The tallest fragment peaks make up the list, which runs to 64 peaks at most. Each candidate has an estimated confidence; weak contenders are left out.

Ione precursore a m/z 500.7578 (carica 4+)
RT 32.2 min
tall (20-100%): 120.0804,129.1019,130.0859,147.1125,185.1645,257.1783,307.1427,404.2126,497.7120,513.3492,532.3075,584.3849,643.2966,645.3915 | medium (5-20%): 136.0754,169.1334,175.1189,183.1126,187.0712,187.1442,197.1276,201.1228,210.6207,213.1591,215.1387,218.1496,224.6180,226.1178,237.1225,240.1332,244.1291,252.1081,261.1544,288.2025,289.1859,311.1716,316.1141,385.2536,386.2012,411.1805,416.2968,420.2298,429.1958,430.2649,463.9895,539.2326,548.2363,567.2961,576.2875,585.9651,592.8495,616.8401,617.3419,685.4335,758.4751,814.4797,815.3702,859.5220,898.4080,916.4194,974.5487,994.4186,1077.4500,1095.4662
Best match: FPVNHGASSEDTLLKDAAK 99%
Mods: none; Theoretical neutral mass: 1999.0011 Da; Precursor error: +0.5 ppm; Species: Homo sapiens; Precursor neutral mass: 1999.002 Da
Ions assigned: Imm-F = 120.0804, y_1-H2O = 129.1019, y_1-NH3 = 130.0859, y_1 = 147.1125, y_2-NH3 = 201.1228, y_2 = 218.1496, y_3 = 289.1859, int(PVN) = 311.1716, y_4-H2O = 386.2012, y_4 = 404.2126, y_8++ = 430.2649, y_18++++ = 463.9895, y_5 = 532.3075, int(PVNHGA) = 576.2875, y_17+++ = 585.9651, y_6 = 645.3915, y_7 = 758.4751, y_8 = 859.5220, y_9 = 974.5487

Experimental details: Sample organism: Homo sapiens. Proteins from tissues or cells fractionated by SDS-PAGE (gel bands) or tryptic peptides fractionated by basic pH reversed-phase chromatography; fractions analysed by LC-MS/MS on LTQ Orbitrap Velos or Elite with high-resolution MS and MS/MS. MS/MS fragmentation: HCD.